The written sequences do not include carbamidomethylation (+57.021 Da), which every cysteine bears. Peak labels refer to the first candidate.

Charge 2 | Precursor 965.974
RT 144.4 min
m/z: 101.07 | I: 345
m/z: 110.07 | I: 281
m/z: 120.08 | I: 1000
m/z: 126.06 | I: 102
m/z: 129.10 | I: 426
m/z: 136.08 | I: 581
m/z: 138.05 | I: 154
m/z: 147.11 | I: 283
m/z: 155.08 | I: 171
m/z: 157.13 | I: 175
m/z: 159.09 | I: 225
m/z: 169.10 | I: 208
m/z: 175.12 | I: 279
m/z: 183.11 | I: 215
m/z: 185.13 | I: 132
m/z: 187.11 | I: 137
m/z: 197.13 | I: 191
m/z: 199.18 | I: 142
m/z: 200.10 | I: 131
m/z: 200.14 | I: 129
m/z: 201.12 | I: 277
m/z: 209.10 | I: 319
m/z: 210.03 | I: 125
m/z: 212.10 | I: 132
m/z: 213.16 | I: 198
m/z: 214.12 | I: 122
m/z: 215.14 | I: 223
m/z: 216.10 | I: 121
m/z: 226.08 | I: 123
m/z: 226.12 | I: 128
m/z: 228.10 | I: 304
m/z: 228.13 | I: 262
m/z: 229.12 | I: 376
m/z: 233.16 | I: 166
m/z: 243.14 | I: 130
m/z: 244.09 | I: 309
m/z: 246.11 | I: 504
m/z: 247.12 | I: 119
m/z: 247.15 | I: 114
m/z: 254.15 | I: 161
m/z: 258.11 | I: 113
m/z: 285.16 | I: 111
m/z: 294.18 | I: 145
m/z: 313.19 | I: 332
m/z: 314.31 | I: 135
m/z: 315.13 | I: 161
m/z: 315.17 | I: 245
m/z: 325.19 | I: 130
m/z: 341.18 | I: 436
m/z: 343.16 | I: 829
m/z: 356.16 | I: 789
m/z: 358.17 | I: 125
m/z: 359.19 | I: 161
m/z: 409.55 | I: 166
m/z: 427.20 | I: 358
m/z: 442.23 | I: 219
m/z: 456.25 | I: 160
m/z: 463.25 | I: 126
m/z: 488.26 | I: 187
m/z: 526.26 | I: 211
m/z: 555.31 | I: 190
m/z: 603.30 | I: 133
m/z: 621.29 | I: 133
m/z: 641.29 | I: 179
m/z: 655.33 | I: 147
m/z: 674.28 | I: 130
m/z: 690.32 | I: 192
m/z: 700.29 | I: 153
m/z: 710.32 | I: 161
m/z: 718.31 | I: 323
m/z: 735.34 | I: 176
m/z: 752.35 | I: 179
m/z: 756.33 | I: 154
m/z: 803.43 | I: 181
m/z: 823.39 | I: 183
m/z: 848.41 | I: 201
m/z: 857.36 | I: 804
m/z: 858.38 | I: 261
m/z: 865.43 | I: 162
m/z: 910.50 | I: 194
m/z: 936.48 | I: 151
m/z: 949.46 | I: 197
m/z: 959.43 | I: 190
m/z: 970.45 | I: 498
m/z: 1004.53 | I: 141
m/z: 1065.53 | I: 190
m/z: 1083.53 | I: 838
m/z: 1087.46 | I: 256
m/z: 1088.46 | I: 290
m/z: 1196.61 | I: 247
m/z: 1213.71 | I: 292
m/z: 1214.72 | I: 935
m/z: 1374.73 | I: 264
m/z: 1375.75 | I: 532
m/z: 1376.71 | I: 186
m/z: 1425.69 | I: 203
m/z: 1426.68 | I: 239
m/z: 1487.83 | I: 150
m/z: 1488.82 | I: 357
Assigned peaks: 356.16 is y3 | 427.20 is y4 | 526.26 is y5 | 641.29 is y6 | 857.36 is y8 | 970.45 is y9 | 1083.53 is y10 | 1196.61 is y11 | 1425.69 is y13 | 246.11 is b3 | 359.19 is b4 | 621.29 is b6 | 735.34 is b7 | 848.41 is b8 | 1065.53 is y10-H2O | 228.10 is b3-H2O | 341.18 is b4-H2O | 488.26 is b5-H2O | 718.31 is b7-NH3 | 343.16 is DNI internal | 456.25 is DNIL internal | 110.07 is imm H | 120.08 is imm F
Peptide matches:
* SGTIFDNILITDDVAHAE (99%)
Modified residues: none | Chemical formula: C84H131N21O31 | Monoisotopic mass: 1929.9320 Da | Matched intensity: 36% | Cleavages seen: 12 of 17 | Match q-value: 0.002 | Protein: Calreticulin (DPMN_030533, A0A9D4RI67) | Position in protein: 324-341 | Termini: one end was not made by the enzyme | Order taken from the database: S1-T3, T11-D12, H16-E18

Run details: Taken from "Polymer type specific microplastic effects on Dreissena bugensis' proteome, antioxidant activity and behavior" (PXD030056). Source organism: Dreissena rostriformis bugensis. Sample conditions: material: digestive gland. Cleaved with trypsin. Spectra from Q Exactive HF-X.